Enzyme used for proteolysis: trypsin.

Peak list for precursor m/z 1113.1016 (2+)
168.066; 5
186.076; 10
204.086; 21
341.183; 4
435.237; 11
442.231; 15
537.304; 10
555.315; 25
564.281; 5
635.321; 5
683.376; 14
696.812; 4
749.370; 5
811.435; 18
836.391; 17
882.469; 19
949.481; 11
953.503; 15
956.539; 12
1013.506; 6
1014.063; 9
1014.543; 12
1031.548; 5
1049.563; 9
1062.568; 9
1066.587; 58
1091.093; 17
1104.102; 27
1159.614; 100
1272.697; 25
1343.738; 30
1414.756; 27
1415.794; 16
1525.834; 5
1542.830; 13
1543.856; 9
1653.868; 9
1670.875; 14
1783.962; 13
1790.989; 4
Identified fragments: 435.237 is y3 +C(cam)KK, 564.281 is y4 +E, 635.321 is y5 +A, 749.370 is y6 +N, 836.391 is y7 +S, 949.481 is y8 +L, 1062.568 is y9 +L, 1159.614 is y10 +P, 1272.697 is y11 +L, 1343.738 is y12 +A, 1414.756 is y13 +A, 1542.830 is y14 +Q, 1670.875 is y15 +Q, 1783.962 is y16 +L, 956.539 is y17++ +K, 1014.063 is y18++ +D, 442.231 is b4, 555.315 is b5 +L, 683.376 is b6 +Q, 811.435 is b7 +Q, 882.469 is b8 +A, 953.503 is b9 +A, 1066.587 is b10 +L, 1790.989 is b17, 1525.834 is y14-NH3, 1653.868 is y15-NH3, 537.304 is b5-H2O, 1049.563 is b10-NH3, 1031.548 is b19-NH3++, 1104.102 is parent-H2O++, 341.183 is internal-PDK
Possible identities:
1. TPDKLQQAALPLLSNAEC(cam)KK, 99%
Elemental formula: C96H165N27O31S; Precursor error: +0.0 ppm; Intensity explained: 85%; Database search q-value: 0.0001; Order taken from the database: T1-P2, C18-K20